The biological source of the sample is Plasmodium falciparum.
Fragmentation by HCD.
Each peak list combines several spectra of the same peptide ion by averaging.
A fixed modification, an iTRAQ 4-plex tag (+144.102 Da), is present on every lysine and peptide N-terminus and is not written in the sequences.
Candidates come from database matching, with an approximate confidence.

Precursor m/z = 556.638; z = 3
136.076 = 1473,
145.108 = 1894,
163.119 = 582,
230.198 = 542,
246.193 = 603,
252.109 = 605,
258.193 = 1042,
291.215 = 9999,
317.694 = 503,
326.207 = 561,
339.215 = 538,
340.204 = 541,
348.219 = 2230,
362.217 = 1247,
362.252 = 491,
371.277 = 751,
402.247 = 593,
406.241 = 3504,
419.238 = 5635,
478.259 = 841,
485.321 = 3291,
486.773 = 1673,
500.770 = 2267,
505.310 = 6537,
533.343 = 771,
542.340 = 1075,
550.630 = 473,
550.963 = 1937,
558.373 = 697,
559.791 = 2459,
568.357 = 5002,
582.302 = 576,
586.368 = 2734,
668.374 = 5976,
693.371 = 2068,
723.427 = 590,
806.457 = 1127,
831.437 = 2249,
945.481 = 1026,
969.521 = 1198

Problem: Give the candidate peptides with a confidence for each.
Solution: LINTHNYYVDK
Conf.: 99%

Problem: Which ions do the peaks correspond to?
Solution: 136.08 Imm-Y, 145.11 tag ion, 230.20 a1, 252.11 internal-HN, 258.19 b1, 291.22 y1, 362.22 b5^2, 371.28 b2, 406.24 y2, 419.24 b6^2, 485.32 b3, 500.77 b7^2, 505.31 y3, 550.63 precursor-18^3, 550.96 precursor-17^3, 558.37 a4, 568.36 b4-18, 582.30 b8^2, 586.37 b4, 668.37 y4, 723.43 b5, 831.44 y5, 945.48 y6

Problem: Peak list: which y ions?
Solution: y1, y2, y3, y4, y5 and y6.